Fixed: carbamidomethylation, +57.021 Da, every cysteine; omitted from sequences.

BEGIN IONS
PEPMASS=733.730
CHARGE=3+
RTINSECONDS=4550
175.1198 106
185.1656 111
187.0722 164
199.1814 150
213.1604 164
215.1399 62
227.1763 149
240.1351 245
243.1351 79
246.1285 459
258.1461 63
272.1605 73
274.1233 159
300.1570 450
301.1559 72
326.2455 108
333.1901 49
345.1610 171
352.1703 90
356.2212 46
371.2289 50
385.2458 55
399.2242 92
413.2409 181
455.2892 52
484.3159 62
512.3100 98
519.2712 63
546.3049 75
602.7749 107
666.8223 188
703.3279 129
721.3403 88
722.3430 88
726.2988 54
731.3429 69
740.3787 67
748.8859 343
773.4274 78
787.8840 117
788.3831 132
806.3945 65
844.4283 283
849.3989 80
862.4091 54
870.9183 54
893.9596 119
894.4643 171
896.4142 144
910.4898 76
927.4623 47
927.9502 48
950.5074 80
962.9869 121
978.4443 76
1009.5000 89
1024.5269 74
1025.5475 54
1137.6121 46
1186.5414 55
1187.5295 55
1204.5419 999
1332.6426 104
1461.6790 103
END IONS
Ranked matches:
* GEILVIIEKPEEQW[+15.9949]WSAR 85%
Modifications: oxidation on W14; Calculated monoisotopic mass: 2198.1372 Da; Backbone bonds with an ion: 14 of 17; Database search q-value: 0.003; Protein match: Crk-like protein (CRKL, P46109); Precursor neutral mass: 2198.168 Da
Peak annotations:
| m/z | ion |
|---|---|
| 175.12 | y1+ |
| 185.17 | LV-CO internal |
| 187.07 | b2+ |
| 199.18 | IL-CO internal |
| 213.16 | LV internal |
| 215.14 | EI-CO internal |
| 227.18 | IL internal |
| 240.14 | EK-H2O internal |
| 243.14 | EI internal |
| 258.15 | EK internal |
| 272.16 | a3+ |
| 300.16 | b3+ |
| 326.25 | ILV internal |
| 333.19 | y3+ |
| 352.17 | y5-H2O++ |
| 356.22 | EIL internal |
| 371.23 | IEK internal |
| 385.25 | a4+ |
| 413.24 | b4+ |
| 455.29 | EILV internal |
| 484.32 | a5+ |
| 512.31 | b5+ |
| 519.27 | y4+ |
| 602.77 | y9++ |
| 666.82 | y10++ |
| 703.33 | y5-H2O+ |
| 721.34 | y5+ |
| 722.34 | y11-H2O++ |
| 731.34 | y11++ |
| 787.88 | y12++ |
| 788.38 | y12++ isotope |
| 844.43 | y13++ |
| 849.40 | y6+ |
| 893.96 | y14++ |
| 894.46 | y14++ isotope |
| 950.51 | y15++ |
| 978.44 | y7+ |
| 1186.54 | y9-H2O+ |
| 1204.54 | y9+ |
| 1332.64 | y10+ |
| 1461.68 | y11+ |

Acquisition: Sample species: Homo sapiens. The study asks how tyrosine phosphorylation of RIPK1 regulates TNF-induced cell death and inflammation. For the proteomics part, Flag-tagged human RIPK1 was overexpressed in HEK293T cells and immunoprecipitated to identify associated proteins, including candidate kinases, by LC-MS/MS of excised gel bands. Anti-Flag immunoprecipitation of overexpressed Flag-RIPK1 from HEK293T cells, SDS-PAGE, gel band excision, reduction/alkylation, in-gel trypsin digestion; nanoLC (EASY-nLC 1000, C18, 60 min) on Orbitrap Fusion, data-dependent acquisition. Sample conditions: strain: HEK293T; material: cells; genotype: overexpression of Flag-tagged human RIPK1; treatment: anti-Flag pull-down of Flag-RIPK1; extract: anti-Flag immunoprecipitate, in-gel tryptic digest. enzyme=trypsin. MS instrument: Orbitrap Fusion | fragmentation: HCD.